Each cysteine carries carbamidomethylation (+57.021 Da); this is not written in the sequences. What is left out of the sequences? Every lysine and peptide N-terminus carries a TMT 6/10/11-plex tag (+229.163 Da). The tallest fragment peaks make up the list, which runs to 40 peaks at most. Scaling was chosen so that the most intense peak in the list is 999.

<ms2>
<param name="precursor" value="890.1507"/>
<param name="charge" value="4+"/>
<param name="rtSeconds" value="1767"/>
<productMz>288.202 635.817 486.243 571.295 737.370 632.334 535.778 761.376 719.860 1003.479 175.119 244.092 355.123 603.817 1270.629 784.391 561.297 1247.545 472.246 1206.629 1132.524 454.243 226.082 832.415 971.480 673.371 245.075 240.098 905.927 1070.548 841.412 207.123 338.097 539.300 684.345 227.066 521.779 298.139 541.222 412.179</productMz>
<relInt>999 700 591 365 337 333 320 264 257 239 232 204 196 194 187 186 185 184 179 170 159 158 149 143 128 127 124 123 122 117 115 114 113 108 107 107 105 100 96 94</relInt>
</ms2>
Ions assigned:
y1	175.119
y2	288.202
y5	561.297
y6	632.334
y7	761.376
y8	832.415
y10	1003.479
y11	1132.524
y12	1247.545
b5	737.370
b7	971.480
b7++	486.243
b8	1070.548
b8++	535.778
b9++	571.295
b10	1270.629
b10++	635.817
b11++	684.345
b12++	719.860
b14++	841.412
b15++	905.927
b5-CH4SO	673.371
b10-CH4SO	1206.629
int. EN-H2O	226.082
int. DE-H2O	227.066
int. EN	244.092
int. DE	245.075
int. AEP	298.139
int. PAEN	412.179
int. PAENE	541.222
Possible sequences:
#1 TAM(ox)STPHVAEPAENEQDEQDENGAEASADLR - 0.99
Modifications: oxidation on M3 | Chemical formula: C140[13C]4H226N41[15N]O61S | Error: +1.1 ppm | Bonds covered: 18 of 30 | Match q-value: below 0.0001 | Source protein: Moesin (MSN, P26038) | Taxon: Homo sapiens | Order taken from the database: T1-T5, P6-H7, E13-N14, Q16-Q19, N22-G23, S27-D29

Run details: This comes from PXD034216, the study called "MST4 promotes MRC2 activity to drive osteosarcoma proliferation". Species of origin: Homo sapiens. Conditions of this sample: strain: SaOS-2; material: osteosarcoma cells; tmt mix: MST4 overexpression and empty vector control, three replicates each. Protease used: trypsin. For these measurements the instrument was Orbitrap Fusion and fragmentation was done by HCD.